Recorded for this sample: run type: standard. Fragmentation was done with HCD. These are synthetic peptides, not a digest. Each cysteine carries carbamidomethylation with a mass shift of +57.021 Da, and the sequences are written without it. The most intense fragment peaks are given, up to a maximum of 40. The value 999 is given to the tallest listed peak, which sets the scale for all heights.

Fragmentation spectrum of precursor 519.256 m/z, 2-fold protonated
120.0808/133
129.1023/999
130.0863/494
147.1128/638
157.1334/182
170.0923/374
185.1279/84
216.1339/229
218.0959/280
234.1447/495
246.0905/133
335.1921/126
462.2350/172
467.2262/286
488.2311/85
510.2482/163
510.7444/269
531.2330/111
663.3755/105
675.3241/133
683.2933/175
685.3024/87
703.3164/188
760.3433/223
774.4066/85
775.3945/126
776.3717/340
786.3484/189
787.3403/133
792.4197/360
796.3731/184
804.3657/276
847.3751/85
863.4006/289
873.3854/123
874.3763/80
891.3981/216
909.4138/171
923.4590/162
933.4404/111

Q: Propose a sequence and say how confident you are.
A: NMERATTSK
Conf.: 99%
Alternative assignments: nothing close

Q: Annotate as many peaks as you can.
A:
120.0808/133 ?
129.1023/999 y1-18
130.0863/494 y1-17
147.1128/638 y1
157.1334/182 ?
170.0923/374 ?
185.1279/84 ?
216.1339/229 y2-18
218.0959/280 a2
234.1447/495 y2
246.0905/133 b2
335.1921/126 y3
462.2350/172 y8^2+
467.2262/286 ?
488.2311/85 internal-MERA
510.2482/163 prec-18^2+
510.7444/269 prec-17^2+
531.2330/111 b4
663.3755/105 y6
675.3241/133 a6
683.2933/175 ?
685.3024/87 b6-18
703.3164/188 b6
760.3433/223 ?
774.4066/85 y7-18
775.3945/126 y7-17
776.3717/340 a7
786.3484/189 b7-18
787.3403/133 b7-17
792.4197/360 y7
796.3731/184 ?
804.3657/276 b7
847.3751/85 ?
863.4006/289 a8
873.3854/123 b8-18
874.3763/80 b8-17
891.3981/216 b8
909.4138/171 ?
923.4590/162 y8
933.4404/111 ?

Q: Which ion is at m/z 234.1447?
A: The ion observed at m/z 234.1447 is y2. It represents the last 2 residues (SK), charge 1+.

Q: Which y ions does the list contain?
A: y1, y2, y3, y6, y7 and y8.

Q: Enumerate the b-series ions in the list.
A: b2, b4, b6, b7 and b8.